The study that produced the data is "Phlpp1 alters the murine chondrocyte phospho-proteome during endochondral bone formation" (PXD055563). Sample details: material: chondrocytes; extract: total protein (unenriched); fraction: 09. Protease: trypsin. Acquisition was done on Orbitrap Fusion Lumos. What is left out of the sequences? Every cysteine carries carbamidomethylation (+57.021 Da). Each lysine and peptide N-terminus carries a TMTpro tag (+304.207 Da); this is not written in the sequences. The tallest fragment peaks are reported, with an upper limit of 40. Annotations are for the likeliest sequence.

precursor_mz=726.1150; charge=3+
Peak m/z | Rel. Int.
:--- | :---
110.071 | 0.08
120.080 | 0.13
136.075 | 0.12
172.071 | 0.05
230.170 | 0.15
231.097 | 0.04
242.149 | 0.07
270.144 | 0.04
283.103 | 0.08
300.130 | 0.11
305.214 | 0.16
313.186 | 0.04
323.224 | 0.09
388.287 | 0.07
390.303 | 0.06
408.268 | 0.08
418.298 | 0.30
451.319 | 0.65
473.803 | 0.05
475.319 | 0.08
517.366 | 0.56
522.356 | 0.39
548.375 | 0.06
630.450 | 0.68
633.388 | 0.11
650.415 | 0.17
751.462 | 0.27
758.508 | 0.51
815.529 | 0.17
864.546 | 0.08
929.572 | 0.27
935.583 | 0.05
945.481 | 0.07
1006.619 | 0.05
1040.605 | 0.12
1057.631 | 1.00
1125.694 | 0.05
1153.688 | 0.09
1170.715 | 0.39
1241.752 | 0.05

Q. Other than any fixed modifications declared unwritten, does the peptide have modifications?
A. No, nothing to report.

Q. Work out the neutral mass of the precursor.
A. 2175.323 Da; that is (m/z − 1.00728) times 3.

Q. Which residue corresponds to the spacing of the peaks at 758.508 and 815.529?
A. Gap of 57.021 observed, consistent with residue mass 57.021 for glycine (G).

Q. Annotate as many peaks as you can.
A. 451.32 -> y_1 +K, 522.36 -> y_2 +A, 650.42 -> y_3 +Q, 751.46 -> y_4 +T, 864.55 -> y_5 +L, 935.58 -> y_6 +A, 1006.62 -> y_7 +A, 418.30 -> b_1 +I, 517.37 -> b_2 +V, 630.45 -> b_3 +L, 758.51 -> b_4 +Q, 815.53 -> b_5 +G, 929.57 -> b_6 +N, 1057.63 -> b_7 +Q, 1170.72 -> b_8 +L, 1241.75 -> b_9 +A, 633.39 -> y_3-NH3, 1040.61 -> b_7-NH3, 1153.69 -> b_8-NH3, 390.30 -> a_1, 172.07 -> internal GN, 242.15 -> internal LQ, 300.13 -> internal QGN, 313.19 -> internal QLA, 305.21 -> tag ion

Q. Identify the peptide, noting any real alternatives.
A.
* IVLQGNQLAALTQAK 99%

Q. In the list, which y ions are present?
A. y1, y2, y3, y4, y5, y6 and y7.

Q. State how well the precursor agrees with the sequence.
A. theoretical_mz=726.1152; error=-0.2 ppm.

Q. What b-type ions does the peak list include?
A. b1, b2, b3, b4, b5, b6, b7, b8 and b9.

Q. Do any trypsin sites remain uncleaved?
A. None were missed.